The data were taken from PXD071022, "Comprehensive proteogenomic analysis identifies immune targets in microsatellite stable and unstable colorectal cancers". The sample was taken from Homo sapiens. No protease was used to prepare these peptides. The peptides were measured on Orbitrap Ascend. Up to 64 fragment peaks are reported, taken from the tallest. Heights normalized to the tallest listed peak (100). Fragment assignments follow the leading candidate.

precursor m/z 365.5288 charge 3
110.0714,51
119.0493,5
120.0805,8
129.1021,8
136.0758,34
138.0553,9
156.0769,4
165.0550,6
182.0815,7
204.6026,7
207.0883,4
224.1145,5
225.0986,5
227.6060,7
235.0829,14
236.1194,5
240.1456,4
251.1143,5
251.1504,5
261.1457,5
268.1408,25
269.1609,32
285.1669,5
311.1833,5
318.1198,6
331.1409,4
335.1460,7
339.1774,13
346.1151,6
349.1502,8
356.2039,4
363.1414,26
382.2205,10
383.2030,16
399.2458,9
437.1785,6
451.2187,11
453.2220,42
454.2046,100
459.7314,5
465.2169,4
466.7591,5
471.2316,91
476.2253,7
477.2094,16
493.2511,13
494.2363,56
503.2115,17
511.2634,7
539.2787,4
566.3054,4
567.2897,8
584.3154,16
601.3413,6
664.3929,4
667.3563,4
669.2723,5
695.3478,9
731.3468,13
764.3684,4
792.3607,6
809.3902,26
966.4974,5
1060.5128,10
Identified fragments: 269.1609 (y2), 383.2030 (y3), 511.2634 (y4), 285.1669 (b2), 356.2039 (b3), 471.2316 (b4), 236.1194 (b4++), 584.3154 (b5), 251.1504 (y2-H2O), 493.2511 (y4-H2O), 494.2363 (y4-NH3), 268.1408 (b2-NH3), 339.1774 (b3-NH3), 453.2220 (b4-H2O), 454.2046 (b4-NH3), 227.6060 (b4-NH3++), 566.3054 (b5-H2O), 567.2897 (b5-NH3), 695.3478 (b6-NH3), 809.3902 (b7-NH3), 110.0714 (immonium H)
Proposed sequence: QRADLQNHL, 99%
Modifications: none | Mass error: +1.6 ppm | Explained intensity: 61% | Backbone bonds with an ion: 6 of 8 | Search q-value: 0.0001 | From protein: Early endosome antigen 1 (EEA1, Q15075) | Position in protein: 661-669 | Protein's organism: Homo sapiens | Order not fixed by the main ion series: Q1-R2, H8-L9